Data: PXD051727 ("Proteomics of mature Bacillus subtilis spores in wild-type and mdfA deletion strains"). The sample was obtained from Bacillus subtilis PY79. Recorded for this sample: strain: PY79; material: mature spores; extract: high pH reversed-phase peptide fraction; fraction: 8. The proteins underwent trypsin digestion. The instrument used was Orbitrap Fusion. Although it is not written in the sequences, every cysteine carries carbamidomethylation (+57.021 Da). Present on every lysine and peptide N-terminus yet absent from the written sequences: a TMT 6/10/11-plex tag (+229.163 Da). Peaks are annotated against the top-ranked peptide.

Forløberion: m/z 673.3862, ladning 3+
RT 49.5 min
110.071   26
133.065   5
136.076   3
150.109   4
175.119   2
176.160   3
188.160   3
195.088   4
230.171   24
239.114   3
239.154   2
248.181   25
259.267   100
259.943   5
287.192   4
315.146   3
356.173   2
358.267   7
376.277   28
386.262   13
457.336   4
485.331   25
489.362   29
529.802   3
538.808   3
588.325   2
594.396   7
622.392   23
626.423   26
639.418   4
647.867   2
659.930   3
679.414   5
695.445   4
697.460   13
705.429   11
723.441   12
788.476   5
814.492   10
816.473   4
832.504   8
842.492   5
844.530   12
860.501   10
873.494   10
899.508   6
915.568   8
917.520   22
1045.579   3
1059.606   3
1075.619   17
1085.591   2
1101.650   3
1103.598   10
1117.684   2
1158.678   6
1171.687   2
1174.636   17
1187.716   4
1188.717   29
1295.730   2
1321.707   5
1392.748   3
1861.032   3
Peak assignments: imm H 110.071, int(HG) 195.088, tag ion 230.171, int(HT) 239.114, b1 287.192, int(GWA) 315.146, int(FAH) 356.173, a2 358.267, y1 376.277, b2 386.262, a3 457.336, b3 485.331, y2 489.362, a4 594.396, b4 622.392, y3 626.423, a5 695.445, y4 697.460, b5-H2O 705.429, b5 723.441, a6 832.504, b6-H2O 842.492, y5 844.530, b6 860.501, b7-H2O 899.508, y6 915.568, b7 917.520, b8-H2O 1085.591, y7 1101.650, b8 1103.598, y8 1158.678, b9 1174.636, y9 1295.730, b10 1321.707, b11 1392.748
Sequence: GVVHTHGWAFAHLK, probability 99%
PTMs: only the fixed ones; Error: -2.4 ppm; Matched intensity: 59%; Bonds covered: 13 of 13; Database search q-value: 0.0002; Species: Bacillus subtilis; Stretches of unproven order: none